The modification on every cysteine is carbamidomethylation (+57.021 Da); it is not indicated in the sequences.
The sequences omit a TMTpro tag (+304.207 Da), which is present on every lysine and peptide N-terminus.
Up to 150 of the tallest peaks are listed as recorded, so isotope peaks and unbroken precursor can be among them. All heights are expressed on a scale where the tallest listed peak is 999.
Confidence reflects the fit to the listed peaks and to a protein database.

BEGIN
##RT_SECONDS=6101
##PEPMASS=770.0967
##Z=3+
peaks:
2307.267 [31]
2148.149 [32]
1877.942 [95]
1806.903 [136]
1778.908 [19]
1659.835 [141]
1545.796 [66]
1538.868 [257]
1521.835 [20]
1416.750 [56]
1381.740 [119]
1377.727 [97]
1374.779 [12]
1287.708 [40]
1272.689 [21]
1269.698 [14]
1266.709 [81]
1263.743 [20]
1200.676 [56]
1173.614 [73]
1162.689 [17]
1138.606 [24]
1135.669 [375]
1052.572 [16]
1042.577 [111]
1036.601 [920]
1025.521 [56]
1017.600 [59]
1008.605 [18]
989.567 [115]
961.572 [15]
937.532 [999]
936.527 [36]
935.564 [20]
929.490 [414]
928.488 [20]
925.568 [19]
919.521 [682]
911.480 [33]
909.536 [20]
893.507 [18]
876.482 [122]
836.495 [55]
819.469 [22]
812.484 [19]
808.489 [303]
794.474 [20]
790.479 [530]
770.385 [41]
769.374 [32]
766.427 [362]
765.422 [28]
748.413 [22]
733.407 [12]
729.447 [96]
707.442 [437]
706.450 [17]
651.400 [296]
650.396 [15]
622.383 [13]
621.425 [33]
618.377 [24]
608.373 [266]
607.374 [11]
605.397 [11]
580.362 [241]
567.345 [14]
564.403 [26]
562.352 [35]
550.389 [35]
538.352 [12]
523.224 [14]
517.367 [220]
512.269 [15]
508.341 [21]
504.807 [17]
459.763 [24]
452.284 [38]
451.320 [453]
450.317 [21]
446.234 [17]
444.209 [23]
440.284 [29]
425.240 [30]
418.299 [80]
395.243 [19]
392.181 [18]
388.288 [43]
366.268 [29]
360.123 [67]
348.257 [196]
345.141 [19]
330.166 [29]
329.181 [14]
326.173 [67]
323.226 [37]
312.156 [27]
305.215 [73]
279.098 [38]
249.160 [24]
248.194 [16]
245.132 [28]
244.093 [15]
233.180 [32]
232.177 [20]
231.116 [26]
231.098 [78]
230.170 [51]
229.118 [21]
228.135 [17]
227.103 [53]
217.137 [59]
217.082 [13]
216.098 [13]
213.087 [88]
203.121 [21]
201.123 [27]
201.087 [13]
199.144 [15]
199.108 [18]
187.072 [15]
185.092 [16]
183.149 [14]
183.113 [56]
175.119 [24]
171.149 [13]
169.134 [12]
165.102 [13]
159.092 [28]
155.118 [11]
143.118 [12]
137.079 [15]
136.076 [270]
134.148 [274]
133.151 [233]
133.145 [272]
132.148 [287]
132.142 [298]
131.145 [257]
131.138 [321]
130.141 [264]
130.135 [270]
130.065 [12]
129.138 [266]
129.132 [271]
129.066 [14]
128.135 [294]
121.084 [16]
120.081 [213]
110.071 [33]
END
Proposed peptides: {"FGVVTEVVMIYDAEK": "firm, 99%"}
Theoretical neutral mass: 2307.2682 Da
Mass error: +0.1 ppm
Intensity explained: 75%
Backbone bonds with an ion: 13 of 14
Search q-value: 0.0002
Source protein: DAZ associated protein 1 (Dazap1, A0A8I6ANV1)
Protein positions: 166-180
Precursor neutral mass: 2307.268 Da
Stretches of unproven order: G2-V3
Ion assignments: 451.320 y1, 580.362 y2, 651.400 y3, 766.427 y4, 929.490 y5, 1042.577 y6, 1173.614 y7, 1272.689 y8, 452.284 b1, 608.373 b3, 707.442 b4, 808.489 b5, 937.532 b6, 1036.601 b7, 1135.669 b8, 1266.709 b9, 562.352 y2-H2O, 748.413 y4-H2O, 911.480 y5-H2O, 790.479 b5-H2O, 919.521 b6-H2O, 909.536 a6, 1008.605 a7, 171.149 internal VV-CO, 183.113 internal VT-H2O, 187.072 internal DA, 199.144 internal VV, 201.087 internal AE, 201.123 internal VT, 203.121 internal VM-CO, 213.087 internal TE-H2O, 217.137 internal MI-CO, 229.118 internal EV, 231.098 internal TE, 231.116 internal VM, 245.132 internal MI, 279.098 internal YD, 312.156 internal VTE-H2O, 330.166 internal VTE, 392.181 internal IYD, 523.224 internal MIYD, 120.081 immonium F, 136.076 immonium Y, 305.215 tag ion, 128.135 reporter, 129.132 reporter, 129.138 reporter, 130.135 reporter, 130.141 reporter, 131.138 reporter, 131.145 reporter, 132.142 reporter, 132.148 reporter, 133.145 reporter, 133.151 reporter, 134.148 reporter, 121.084 immonium F 13C, 137.079 immonium Y 13C

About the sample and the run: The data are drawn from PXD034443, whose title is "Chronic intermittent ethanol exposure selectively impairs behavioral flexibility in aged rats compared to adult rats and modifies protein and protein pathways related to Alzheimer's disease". The sample derives from Rattus norvegicus. Sample conditions: material: hippocampus; time: aged (70 weeks old at start); tmt mix: ethanol gavage and water gavage rats; fraction: 8. Proteolysis: trypsin. For these measurements the instrument was Q Exactive HF.